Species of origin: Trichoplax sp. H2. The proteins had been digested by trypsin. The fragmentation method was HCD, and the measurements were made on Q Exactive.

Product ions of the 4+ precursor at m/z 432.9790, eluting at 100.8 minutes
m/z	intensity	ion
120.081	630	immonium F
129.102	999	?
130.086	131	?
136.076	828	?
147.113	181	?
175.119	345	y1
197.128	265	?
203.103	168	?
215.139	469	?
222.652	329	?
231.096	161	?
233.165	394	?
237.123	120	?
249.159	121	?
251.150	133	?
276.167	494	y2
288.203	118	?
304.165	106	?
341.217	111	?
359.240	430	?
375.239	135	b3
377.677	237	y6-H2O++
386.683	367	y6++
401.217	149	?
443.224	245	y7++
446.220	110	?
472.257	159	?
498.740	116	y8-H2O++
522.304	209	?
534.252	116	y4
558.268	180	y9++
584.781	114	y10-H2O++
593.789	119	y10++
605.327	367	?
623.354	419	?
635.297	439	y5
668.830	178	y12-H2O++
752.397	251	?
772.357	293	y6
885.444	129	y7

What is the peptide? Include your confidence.
VKFPAATELHTEETR
Match confidence: 99%

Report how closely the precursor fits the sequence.
A theoretical m/z of 432.9783 puts the error at +1.5 ppm.